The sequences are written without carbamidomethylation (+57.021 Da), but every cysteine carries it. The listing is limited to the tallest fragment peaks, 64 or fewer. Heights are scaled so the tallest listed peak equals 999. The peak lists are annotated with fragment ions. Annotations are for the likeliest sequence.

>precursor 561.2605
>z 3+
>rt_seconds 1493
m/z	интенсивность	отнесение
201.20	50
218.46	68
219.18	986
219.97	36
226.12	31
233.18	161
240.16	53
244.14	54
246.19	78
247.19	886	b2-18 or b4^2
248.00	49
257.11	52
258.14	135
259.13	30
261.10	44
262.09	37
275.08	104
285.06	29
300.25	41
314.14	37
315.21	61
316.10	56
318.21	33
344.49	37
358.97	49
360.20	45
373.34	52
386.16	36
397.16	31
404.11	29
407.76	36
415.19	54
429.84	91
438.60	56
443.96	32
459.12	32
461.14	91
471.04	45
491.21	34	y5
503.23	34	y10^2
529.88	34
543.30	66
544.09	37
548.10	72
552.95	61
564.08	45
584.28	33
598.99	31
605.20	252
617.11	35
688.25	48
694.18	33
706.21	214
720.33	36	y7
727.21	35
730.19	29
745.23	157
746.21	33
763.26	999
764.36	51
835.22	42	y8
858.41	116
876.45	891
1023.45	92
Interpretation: TYNNAIAVDNDGSEAK
Assignment confidence: 90%
Mods: none
Formula: C69H108N20O29
Precursor error: +0.3 ppm
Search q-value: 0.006
From protein: Alkaline phosphatase 3 (phoB, P19405)
Species: Bacillus subtilis
Measured neutral mass: 1680.760 Da
Order not shown by the fragments: T1-I6, A7-V8, N10-D11, G12-K16

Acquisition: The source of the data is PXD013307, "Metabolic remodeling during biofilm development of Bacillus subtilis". The sample under study is from Bacillus subtilis subsp. subtilis NCIB 3610 = ATCC 6051 = DSM 10. Conditions of this sample: strain: NCIB 3610; material: pellicle biofilm cells; time: 32 h. Digestion: trypsin. How were the ions fragmented? By HCD. Fragment m/z values are accurate only to about 0.5.